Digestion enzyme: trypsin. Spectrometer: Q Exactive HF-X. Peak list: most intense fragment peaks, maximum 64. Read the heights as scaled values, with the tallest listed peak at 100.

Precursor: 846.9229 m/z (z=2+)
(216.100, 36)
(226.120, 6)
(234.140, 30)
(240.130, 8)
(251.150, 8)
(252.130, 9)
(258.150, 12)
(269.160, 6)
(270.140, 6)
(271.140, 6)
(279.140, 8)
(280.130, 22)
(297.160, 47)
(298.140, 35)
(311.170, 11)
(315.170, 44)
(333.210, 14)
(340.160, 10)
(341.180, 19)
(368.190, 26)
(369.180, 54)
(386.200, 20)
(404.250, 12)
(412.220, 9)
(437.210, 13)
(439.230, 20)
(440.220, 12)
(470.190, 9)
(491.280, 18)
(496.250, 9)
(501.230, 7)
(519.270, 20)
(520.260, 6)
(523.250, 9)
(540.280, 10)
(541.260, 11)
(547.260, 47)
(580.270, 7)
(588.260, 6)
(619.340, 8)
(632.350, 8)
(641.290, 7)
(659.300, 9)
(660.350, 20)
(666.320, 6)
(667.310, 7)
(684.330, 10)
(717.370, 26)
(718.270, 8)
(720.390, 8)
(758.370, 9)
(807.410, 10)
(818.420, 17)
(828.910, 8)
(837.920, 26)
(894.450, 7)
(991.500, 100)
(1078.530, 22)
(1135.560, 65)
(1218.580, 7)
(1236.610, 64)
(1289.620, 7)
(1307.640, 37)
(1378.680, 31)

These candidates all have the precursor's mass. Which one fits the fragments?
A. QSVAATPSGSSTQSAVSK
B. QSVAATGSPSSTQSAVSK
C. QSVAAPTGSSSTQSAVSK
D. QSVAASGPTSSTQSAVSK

QSVAATGSPSSTQSAVSK (B). Matched b and y ion counts: 15 for A, 18 for B, 14 for C and 14 for D.

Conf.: very strong
Fragment assignments: 333.210: y3 | 404.250: y4 | 491.280: y5 | 619.340: y6 | 720.390: y7 | 807.410: y8 | 894.450: y9 | 991.500: y10 | 496.250: y10^2 | 1078.530: y11 | 1135.560: y12 | 1236.610: y13 | 1307.640: y14 | 1378.680: y15 | 216.100: b2 | 315.170: b3 | 386.200: b4 | 1289.620: b14 | 1218.580: y13-H2O | 297.160: b3-H2O | 298.140: b3-NH3 | 368.190: b4-H2O | 369.180: b4-NH3 | 439.230: b5-H2O | 440.220: b5-NH3 | 540.280: b6-H2O | 541.260: b6-NH3 | 684.330: b8-H2O | 837.920: p-H2O^2 | 501.230: int(PSSTQ) | 588.260: int(PSSTQS)